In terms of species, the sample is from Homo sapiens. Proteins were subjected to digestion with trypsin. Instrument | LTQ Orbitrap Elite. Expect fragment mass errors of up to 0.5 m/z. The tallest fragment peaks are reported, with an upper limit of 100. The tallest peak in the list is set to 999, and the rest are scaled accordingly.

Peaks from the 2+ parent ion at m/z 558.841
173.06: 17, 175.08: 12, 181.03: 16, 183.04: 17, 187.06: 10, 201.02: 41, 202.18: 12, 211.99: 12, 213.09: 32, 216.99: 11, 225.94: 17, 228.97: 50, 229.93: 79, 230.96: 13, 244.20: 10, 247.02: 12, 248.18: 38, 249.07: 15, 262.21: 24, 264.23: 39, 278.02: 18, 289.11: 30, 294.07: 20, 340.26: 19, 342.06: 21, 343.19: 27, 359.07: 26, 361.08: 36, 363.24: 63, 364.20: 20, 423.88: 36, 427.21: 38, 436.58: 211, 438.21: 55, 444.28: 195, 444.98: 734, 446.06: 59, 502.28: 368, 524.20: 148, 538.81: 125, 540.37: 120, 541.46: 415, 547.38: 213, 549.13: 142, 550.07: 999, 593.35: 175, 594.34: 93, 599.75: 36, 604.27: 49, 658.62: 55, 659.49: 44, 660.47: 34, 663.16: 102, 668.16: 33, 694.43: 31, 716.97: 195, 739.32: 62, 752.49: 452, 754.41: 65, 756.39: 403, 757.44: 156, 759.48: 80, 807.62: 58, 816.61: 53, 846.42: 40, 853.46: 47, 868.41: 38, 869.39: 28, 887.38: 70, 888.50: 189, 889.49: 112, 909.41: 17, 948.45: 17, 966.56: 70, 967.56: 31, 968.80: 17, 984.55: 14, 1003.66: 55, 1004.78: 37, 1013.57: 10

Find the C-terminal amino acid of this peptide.
K, that is, lysine.

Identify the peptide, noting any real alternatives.
IDK(+4.03)YTEVLK(+4.03) (prob. 0.99)

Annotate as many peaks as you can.
550.07: precursor-H2O++
444.98: y7++
756.39: y6
502.28: y8++
888.50: y7
593.35: y5
757.44: y6 iso1
524.20: b4
889.49: y7 iso1
966.56: b8
754.41: b6
363.24: y3
739.32: y6-NH3
1003.66: y8
228.97: b2
853.46: b7
201.02: a2
264.23: y2
1004.78: y8 iso1
361.08: b3
967.56: b8 iso1
343.19: b3-H2O
364.20: y3 iso1

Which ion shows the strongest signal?
The annotation at m/z 550.07 is precursor-H2O++, which stands for the whole peptide after loss of water.